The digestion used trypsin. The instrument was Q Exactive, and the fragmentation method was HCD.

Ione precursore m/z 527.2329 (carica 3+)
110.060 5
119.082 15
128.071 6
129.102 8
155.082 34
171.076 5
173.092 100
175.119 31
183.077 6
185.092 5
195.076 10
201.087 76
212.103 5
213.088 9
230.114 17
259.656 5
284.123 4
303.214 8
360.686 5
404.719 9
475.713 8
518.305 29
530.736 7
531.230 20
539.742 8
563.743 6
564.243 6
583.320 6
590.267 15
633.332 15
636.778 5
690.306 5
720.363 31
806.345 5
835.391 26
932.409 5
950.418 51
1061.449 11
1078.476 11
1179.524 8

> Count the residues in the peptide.
It has 14 residues.

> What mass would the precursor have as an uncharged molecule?
With 1.00728 as the proton mass, (m/z − 1.00728) × 3 = 1578.677 Da.

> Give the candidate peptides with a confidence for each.
AEAETQDDSDSQKR
Confidence in the match: confident, 99%
Also possible: none

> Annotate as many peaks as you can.
173.092  a2
175.119  y1
183.077  b2-H2O
201.087  b2
212.103  int TQ-H2O
230.114  int TQ
259.656  y4²⁺
303.214  y2
360.686  y6²⁺
475.713  y8²⁺
518.305  y4
530.736  y9-H2O²⁺
531.230  y9-NH3²⁺
539.742  y9²⁺
590.267  y10²⁺
633.332  y5
690.306  y12²⁺
720.363  y6
835.391  y7
932.409  y8-H2O
950.418  y8
1061.449  y9-NH3
1078.476  y9
1179.524  y10

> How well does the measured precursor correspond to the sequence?
The deviation from the calculated m/z of 527.2325 is +0.7 ppm.